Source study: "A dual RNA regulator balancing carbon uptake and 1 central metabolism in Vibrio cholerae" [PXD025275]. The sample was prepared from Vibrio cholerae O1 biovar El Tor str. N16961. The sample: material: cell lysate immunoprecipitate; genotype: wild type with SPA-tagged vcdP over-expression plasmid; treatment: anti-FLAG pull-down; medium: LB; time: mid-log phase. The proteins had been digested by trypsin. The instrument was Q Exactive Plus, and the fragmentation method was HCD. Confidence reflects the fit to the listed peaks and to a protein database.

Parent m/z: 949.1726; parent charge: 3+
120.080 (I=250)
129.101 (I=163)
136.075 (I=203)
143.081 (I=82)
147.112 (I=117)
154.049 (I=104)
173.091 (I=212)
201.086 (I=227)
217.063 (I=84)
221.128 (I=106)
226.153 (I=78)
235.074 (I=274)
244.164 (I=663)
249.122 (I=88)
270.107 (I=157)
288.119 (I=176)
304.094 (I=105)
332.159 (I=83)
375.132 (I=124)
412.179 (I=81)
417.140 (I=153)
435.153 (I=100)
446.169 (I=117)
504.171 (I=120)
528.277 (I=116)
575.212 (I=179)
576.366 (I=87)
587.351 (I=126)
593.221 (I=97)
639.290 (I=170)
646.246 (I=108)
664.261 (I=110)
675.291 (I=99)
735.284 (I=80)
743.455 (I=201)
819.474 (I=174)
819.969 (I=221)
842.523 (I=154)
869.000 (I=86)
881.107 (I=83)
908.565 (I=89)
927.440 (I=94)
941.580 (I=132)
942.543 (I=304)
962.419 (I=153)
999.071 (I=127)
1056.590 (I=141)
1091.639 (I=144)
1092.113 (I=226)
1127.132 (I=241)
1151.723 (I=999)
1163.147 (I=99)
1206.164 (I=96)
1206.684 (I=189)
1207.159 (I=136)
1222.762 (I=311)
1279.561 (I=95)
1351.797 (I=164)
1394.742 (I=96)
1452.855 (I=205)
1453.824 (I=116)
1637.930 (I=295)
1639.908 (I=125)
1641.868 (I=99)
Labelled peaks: F immonium at 120.080 | y1-H2O at 129.101 | int AA at 143.081 | y1 at 147.112 | a2 at 173.091 | b2 at 201.086 | int SM[Oxidation]-H2O at 217.063 | y2-H2O at 226.153 | int SM[Oxidation] at 235.074 | y2 at 244.164 | b3-H2O at 270.107 | b3 at 288.119 | b4-H2O at 417.140 | b4 at 435.153 | b5-H2O at 504.171 | b6-H2O at 575.212 | y10++ at 576.366 | y5 at 587.351 | b6 at 593.221 | b7-H2O at 646.246 | b7 at 664.261 | b8 at 735.284 | y6 at 743.455 | y15++ at 819.474 | y15++ isotope at 819.969 | y7 at 842.523 | y16++ at 869.000 | y8 at 941.580 | y17++ at 942.543 | b10 at 962.419 | y18++ at 999.071 | y20++ at 1091.639 | y21++ at 1127.132 | y10 at 1151.723 | y23++ at 1206.164 | y11 at 1222.762 | y12 at 1351.797 | y13 at 1452.855 | y15 at 1637.930
Candidate sequences:
  AESM[Oxidation]SAAANIFVGQTEAPLVVRPFVPK (almost certain, 99%)
Modified residues: oxidation on M4; Molecular formula: C128H205N33O38S; Monoisotopic mass: 2844.4844 Da; Bond coverage: 20 of 26; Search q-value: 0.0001; Observed mass: 2844.496 Da; Order not shown by the fragments: A1-E2, S5-A6, G13-Q14, P18-L19, P23-V25